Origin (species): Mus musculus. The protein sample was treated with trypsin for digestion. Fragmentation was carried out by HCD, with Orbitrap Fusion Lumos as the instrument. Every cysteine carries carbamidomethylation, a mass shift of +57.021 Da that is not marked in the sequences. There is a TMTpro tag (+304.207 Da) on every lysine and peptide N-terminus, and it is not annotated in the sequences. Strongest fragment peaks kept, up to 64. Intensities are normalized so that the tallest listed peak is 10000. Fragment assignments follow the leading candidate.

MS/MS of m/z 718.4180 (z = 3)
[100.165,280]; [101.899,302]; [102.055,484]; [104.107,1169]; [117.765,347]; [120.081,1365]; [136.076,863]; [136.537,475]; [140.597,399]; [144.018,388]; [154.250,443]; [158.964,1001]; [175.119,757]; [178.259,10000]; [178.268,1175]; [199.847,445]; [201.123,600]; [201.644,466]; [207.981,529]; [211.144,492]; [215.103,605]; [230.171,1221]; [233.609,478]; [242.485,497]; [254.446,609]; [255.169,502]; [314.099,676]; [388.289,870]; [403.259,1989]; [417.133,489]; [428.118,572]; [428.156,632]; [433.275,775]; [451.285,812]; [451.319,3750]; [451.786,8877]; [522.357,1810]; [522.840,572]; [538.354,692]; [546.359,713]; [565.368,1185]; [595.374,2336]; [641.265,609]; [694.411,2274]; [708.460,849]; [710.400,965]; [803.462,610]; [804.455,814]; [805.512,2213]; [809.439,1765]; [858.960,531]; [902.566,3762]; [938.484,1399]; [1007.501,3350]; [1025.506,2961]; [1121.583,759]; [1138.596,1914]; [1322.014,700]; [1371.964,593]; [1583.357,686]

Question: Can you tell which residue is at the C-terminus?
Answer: Residue: lysine (K).

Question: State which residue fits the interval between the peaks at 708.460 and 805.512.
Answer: It works out to 97.052, which fits proline (P) (residue mass 97.053).

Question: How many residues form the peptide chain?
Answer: Residue count: 14.

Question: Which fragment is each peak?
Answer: y1 451.319, y2 538.354, y3 595.374, y4 708.460, y5 805.512, y5^2 403.259, y6 902.566, y6^2 451.786, b2 565.368, b3 694.411, b4 809.439, b5 938.484, b6 1025.506, b7 1138.596, b6-H2O 1007.501, int(SL) 201.123, int(LP) 211.144, imm. E 102.055, imm. F 120.081

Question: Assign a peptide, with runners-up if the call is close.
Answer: {"FLEDESLLPPLGSK": "very high"}

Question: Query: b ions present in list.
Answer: b2, b3, b4, b5, b6 and b7.

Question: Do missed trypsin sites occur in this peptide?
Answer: Count: 0.

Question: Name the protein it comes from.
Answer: Phospholipase D2 (Pld2, P97813), residues 910 to 923.

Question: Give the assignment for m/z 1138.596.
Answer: m/z 1138.596 represents b7, namely the first 7 residues (FLEDESL), charge 1+.